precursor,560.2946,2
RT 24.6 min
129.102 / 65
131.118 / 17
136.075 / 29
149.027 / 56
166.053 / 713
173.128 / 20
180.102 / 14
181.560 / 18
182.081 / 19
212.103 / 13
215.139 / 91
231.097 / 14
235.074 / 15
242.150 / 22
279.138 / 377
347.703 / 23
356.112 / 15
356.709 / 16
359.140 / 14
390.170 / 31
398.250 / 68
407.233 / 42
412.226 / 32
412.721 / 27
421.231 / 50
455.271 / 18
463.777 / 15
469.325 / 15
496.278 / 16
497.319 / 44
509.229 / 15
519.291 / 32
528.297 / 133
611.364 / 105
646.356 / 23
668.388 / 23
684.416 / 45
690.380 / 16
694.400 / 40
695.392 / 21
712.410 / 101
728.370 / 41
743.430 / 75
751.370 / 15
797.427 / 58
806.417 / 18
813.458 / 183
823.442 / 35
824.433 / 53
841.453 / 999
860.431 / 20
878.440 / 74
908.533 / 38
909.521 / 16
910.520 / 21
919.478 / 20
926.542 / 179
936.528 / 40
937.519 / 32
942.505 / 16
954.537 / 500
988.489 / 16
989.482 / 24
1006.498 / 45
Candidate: IQRVNTELM(ox)
Conf.: 0.99
Runners-up: none close
Mods: oxidation on M9; Theoretical neutral mass: 1118.5754 Da; Cleavages seen: 8 of 8; Source protein: Tripeptidyl-peptidase 1 (TPP1, O14773); Position in protein: 337-345; Species: Homo sapiens; Neutral mass: 1118.575 Da; Peptide ends: one end was not made by the enzyme; Residues the ladder does not order: none
Fragment matches: y(1) at 166.053 | y(2) at 279.138 | y(4) at 509.229 | y(7) at 878.440 | y(8) at 1006.498 | b(2) at 242.150 | b(3) at 398.250 | b(4) at 497.319 | b(5) at 611.364 | b(6) at 712.410 | b(6)^2 at 356.709 | b(7) at 841.453 | b(7)^2 at 421.231 | b(8) at 954.537 | y(2)-CH4SO at 215.139 | y(3)-H2O at 390.170 | y(7)-H2O at 860.431 | y(8)-CH4SO at 942.505 | y(8)-H2O at 988.489 | b(6)-H2O at 694.400 | b(6)-H2O^2 at 347.703 | b(7)-H2O at 823.442 | b(7)-NH3 at 824.433 | b(7)-H2O^2 at 412.226 | b(7)-NH3^2 at 412.721 | b(8)-H2O at 936.528 | b(8)-NH3 at 937.519 | a(4) at 469.325 | a(6) at 684.416 | a(7) at 813.458 | a(8) at 926.542 | prec-CH4SO^2 at 528.297 | internal-TE at 231.097

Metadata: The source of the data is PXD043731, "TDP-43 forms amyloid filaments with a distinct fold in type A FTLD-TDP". The sample analysed here came from Homo sapiens. The protease here was chymotrypsin. Run on Orbitrap Eclipse, fragmented with HCD.